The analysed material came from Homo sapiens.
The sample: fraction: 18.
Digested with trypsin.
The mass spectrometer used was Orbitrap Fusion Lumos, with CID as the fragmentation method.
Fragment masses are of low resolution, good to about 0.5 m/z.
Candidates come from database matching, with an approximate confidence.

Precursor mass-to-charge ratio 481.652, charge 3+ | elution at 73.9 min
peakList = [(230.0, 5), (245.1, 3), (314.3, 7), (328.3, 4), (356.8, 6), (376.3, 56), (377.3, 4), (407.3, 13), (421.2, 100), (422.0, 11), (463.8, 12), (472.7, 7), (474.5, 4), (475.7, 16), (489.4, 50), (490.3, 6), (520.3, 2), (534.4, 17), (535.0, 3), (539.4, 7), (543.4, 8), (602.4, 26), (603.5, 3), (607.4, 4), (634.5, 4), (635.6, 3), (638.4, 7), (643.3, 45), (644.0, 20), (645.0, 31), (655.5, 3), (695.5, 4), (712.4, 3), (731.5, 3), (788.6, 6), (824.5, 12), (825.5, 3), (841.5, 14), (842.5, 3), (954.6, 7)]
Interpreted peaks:
y1 +K(tmt)	376.3
y2 +I	489.4
y3 +I	602.4
y4 +E	731.5
y5 +G	788.6
b4	655.5
b4++	328.3
b5 +G	712.4
b5++	356.8
b6 +E	841.5
b6++	421.2
b7 +I	954.6
b8++ +I	534.4
b3-NH3	539.4
b4-NH3	638.4
b5-NH3	695.5
b6-NH3	824.5
prec-H2O+++	475.7
y1 iso1	377.3
y2 iso1	490.3
y3 iso1	603.5
b6-NH3 iso1	825.5
b6 iso1	842.5
Best candidate: (tmt)-RGLVGEIIK(tmt)
Probability: 99%
PTMs: a TMT 6/10/11-plex tag on the N-terminus and a TMT 6/10/11-plex tag on K9 | Calculated mass: 1441.9386 Da | Intensity explained: 66% | Cleavages seen: 5 of 8 | Neutral mass: 1441.934 Da | Termini: one end was not made by the enzyme | Residues whose order the peaks leave open: R1-V4